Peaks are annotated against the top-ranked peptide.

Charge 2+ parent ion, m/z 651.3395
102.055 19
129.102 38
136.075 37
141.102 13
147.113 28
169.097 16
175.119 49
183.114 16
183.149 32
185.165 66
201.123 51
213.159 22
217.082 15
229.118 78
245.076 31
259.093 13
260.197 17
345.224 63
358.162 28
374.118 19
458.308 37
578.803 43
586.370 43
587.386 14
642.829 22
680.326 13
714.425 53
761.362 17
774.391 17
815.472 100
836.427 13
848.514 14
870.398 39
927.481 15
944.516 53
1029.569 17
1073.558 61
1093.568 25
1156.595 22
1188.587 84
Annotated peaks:
m/z 175.12: y1
m/z 345.22: y3
m/z 458.31: y4
m/z 586.37: y5
m/z 714.43: y6
m/z 815.47: y7
m/z 944.52: y8
m/z 1073.56: y9
m/z 1188.59: y10
m/z 229.12: b2
m/z 358.16: b3
m/z 927.48: y8-17
m/z 201.12: a2
m/z 642.83: p-17^2
m/z 217.08: internal DE-28
m/z 245.08: internal DE
m/z 259.09: internal EE
m/z 374.12: internal DEE
m/z 102.06: Imm-E
Potential peptides:
#1 IDEETQQLGLR (very strong)
Modifications: none
Calculated mass: 1300.6623 Da
Mass error: +1.7 ppm
Explained intensity: 62%
Precursor neutral mass: 1300.664 Da
Order not shown by the fragments: G9-L10

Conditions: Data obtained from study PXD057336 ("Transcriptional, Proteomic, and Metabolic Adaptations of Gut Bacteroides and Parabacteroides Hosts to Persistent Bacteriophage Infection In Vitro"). Cleavage enzyme: trypsin. Instrument = Orbitrap Exploris 480; fragmentation = HCD.